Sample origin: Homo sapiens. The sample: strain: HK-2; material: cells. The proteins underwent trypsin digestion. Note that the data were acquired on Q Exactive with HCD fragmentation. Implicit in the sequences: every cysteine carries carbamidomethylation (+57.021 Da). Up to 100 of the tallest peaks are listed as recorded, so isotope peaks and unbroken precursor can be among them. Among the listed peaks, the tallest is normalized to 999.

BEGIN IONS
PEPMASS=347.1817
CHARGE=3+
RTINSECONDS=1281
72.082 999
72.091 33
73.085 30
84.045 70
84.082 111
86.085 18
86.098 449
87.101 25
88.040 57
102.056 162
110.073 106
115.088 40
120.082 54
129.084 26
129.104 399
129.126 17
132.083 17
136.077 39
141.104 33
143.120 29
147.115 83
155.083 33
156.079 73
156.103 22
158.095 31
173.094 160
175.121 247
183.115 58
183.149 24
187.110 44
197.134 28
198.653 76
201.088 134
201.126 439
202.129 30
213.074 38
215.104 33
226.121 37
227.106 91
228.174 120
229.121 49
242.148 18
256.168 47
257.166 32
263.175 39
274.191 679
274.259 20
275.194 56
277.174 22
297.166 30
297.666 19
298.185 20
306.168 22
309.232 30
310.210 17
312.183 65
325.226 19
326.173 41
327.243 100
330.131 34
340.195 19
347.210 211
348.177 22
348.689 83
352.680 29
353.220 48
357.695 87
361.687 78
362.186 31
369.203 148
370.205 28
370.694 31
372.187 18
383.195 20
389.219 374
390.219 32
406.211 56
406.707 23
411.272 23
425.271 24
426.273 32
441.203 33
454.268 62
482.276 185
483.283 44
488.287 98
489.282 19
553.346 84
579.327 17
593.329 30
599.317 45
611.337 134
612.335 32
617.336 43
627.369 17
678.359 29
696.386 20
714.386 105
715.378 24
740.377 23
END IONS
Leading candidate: DLAEELGHR (prob. 99%)
PTMs: none | Calculated mass: 1038.5094 Da | Bonds covered: 7 of 8 | Order taken from the database: D1-L2
Fragment ions: 84.045 [immonium E-H2O], 86.098 [immonium L/I], 87.101 [immonium L/I isotope], 88.040 [a1], 102.056 [immonium E], 110.073 [immonium H], 158.095 [y1-NH3], 175.121 [y1], 201.126 [a2], 202.129 [a2 isotope], 229.121 [b2], 297.166 [y5-H2O++], 297.666 [y5-H2O++ isotope], 306.168 [y5++], 312.183 [y2], 330.131 [AEE internal], 361.687 [y6-H2O++], 362.186 [y6-H2O++ isotope], 369.203 [y3], 370.205 [y3 isotope], 370.694 [y6++], 406.211 [y7++], 482.276 [y4], 483.283 [y4 isotope], 593.329 [y5-H2O], 611.337 [y5], 612.335 [y5 isotope], 740.377 [y6]